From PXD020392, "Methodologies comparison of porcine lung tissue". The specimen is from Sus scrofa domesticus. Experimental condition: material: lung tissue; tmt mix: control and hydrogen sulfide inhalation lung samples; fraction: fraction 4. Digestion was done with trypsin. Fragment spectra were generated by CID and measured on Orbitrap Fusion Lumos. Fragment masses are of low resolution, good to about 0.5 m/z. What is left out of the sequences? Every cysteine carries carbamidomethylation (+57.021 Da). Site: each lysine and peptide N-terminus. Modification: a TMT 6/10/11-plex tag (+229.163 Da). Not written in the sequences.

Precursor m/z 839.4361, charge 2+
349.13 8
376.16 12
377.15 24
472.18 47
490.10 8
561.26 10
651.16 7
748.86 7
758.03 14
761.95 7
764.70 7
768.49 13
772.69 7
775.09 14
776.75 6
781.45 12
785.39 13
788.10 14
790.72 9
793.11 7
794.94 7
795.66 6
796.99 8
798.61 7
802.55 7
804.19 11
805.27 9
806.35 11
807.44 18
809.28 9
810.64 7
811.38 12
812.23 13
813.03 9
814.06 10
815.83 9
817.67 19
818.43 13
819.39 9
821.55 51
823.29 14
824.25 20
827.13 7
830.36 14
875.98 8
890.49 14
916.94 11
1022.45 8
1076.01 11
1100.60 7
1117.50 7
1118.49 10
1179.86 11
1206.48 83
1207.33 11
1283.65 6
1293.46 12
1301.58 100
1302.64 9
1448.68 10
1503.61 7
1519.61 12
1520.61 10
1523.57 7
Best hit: FPSSLENSDSPIR - 99%
Modified residues: only the fixed ones
Molecular formula: C70[13C]4H117N18[15N]O25
Calculated monoisotopic mass: 1676.8573 Da
Intensity explained: 42%
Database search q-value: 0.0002
Precursor neutral mass: 1676.858 Da
Order not shown by the fragments: P2-S3, S4-E6, N7-D9, P11-I12
Identified fragments: 349.13 = a1; 377.15 = b1; 472.18 = y4; 561.26 = b3; 651.16 = y12++; 788.10 = y7; 830.36 = precursor-H2O++; 890.49 = b6; 1100.60 = y10-NH3; 1117.50 = y10; 1206.48 = b9; 1207.33 = b9 iso1; 1283.65 = y12-H2O; 1293.46 = b10; 1301.58 = y12; 1302.64 = y12 iso1; 1503.61 = b12